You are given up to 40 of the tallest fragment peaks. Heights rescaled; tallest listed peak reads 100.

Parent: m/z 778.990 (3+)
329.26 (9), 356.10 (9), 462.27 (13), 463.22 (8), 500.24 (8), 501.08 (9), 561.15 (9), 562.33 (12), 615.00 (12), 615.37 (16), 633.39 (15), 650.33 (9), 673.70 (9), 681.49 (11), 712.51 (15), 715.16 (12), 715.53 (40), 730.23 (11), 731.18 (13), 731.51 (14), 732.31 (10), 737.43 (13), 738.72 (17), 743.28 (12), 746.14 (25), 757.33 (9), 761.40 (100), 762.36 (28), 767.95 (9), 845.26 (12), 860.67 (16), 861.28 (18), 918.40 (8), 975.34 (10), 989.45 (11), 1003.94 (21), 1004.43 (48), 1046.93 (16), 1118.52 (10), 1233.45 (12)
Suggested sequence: AEKGNDDDEKDEEEEETQPK - 99%
Modifications: none
Bonds covered: 12 of 19
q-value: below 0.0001
Order not shown by the fragments: A1-K3, E15-K20
Fragment annotation: 746.14 [y12^2]; 1003.94 [y17^2]; 861.28 [y14^2]; 738.72 [b13^2]; 615.37 [b6]; 731.51 [y6]; 845.26 [b8]; 1233.45 [y10]; 989.45 [y8]; 681.49 [y11^2]; 730.23 [b7]; 975.34 [y16^2]; 1118.52 [y9]; 673.70 [b12^2]; 329.26 [b3]; 500.24 [b5]; 918.40 [y15^2]

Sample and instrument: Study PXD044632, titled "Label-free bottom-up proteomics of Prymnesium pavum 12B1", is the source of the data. Sample source (organism): Prymnesium parvum. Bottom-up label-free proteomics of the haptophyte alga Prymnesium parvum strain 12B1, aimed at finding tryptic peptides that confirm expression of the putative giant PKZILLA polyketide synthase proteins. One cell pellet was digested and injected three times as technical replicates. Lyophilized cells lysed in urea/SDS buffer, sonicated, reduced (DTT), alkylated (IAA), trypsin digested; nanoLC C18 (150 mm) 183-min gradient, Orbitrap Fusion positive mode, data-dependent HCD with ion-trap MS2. Conditions of this sample: strain: 12B1; material: lyophilized cell pellet; extract: tryptic peptides (urea/SDS lysate). Proteins were subjected to digestion with trypsin. The mass spectrometer used was Orbitrap Fusion, with CID as the fragmentation method. Fragment tolerance: 0.5 m/z.